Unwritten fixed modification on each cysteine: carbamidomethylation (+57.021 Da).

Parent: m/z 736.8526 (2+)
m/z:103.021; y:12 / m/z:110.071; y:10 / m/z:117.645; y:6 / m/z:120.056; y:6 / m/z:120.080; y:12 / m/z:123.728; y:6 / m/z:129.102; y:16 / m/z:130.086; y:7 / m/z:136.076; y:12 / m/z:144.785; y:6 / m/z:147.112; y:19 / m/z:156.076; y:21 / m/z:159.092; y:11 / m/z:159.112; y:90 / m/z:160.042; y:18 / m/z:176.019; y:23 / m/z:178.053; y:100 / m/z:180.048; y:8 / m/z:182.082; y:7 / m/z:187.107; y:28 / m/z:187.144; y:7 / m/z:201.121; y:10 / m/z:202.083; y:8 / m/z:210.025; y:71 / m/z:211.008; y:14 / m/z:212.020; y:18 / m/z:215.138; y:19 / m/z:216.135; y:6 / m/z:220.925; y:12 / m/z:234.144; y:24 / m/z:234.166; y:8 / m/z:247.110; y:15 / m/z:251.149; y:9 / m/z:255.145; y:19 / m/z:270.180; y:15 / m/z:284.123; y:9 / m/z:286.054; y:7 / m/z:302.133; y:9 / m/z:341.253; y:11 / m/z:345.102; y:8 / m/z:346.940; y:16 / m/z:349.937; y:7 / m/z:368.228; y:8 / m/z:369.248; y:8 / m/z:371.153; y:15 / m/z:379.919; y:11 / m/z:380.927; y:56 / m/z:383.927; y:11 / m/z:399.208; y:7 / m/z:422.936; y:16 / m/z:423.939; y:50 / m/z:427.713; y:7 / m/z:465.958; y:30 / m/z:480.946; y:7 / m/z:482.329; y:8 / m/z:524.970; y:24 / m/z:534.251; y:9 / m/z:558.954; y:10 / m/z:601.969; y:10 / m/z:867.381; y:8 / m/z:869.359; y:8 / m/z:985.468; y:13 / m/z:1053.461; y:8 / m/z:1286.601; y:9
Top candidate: SVDSVEDHLAWSK (prob. 0.99)
PTMs: none
Elemental formula: C64H97N17O23
Backbone bonds with an ion: 6 of 12
Measured neutral mass: 1471.691 Da
Annotated peaks:
a2 159.112
b2 187.107
y2 234.144
y1 147.112
y1-H2O 129.102
b4-H2O 371.153
y8 985.468
imm. W 159.092
imm. H 110.071
b3 302.133
y11 1286.601
b3-H2O 284.123
b8 869.359
y1-NH3 130.086
y2-H2O 216.135

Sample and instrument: Taxon: Mus musculus. Conditions of this sample: strain: C57BL/6J; material: testis; time: 8 weeks of age; extract: calmodulin immunoprecipitation eluate. Digestion enzyme: trypsin. Acquisition instrument: Q Exactive HF. Fragment peaks have been charge-reduced to 1+ wherever their charge could be determined.